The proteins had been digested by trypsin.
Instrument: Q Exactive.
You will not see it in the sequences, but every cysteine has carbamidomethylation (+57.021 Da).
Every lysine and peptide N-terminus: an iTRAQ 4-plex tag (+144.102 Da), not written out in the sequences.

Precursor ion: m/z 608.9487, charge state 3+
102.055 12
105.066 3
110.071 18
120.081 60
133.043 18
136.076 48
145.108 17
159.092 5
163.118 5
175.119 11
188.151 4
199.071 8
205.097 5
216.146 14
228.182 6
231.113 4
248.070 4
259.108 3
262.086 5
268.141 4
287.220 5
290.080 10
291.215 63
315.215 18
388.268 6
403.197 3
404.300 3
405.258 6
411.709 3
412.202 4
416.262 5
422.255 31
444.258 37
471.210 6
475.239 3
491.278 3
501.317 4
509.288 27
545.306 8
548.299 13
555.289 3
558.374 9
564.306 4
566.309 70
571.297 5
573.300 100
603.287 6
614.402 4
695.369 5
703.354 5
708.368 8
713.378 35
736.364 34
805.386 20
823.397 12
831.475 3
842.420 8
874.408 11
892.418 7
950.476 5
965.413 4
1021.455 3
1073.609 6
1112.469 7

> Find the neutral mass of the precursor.
1823.824 Da, which is the difference m/z − 1.00728 multiplied by 3.

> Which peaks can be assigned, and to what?
291.215	y1
422.255	y2
509.288	y3
566.309	y4
713.378	y5
842.420	y6
216.146	b1
315.215	b2
444.258	b3
573.300	b4
736.364	b5
823.397	b6
1112.469	b8
491.278	y3-H2O
548.299	y4-H2O
695.369	y5-H2O
555.289	b4-H2O
805.386	b6-H2O
965.413	b7-H2O
188.151	a1
287.220	a2
416.262	a3
545.306	a4
708.368	a5
205.097	internal FG
248.070	internal SC
262.086	internal CE-CO
290.080	internal CE
102.055	E immonium
120.081	F immonium
133.043	C(cam) immonium
136.076	Y immonium
145.108	cleaved tag

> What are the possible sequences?
AVEEYSCEFGSMK
Reliability: firm

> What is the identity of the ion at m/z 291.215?
The peak at m/z 291.215 is y1: the last residue (K), charge 1+.

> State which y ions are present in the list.
y1, y2, y3, y4, y5 and y6.

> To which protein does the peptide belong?
Solute carrier family 25 member 3 (Slc25a3, Q8VEM8), residues 46 to 58.

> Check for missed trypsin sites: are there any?
No missed sites.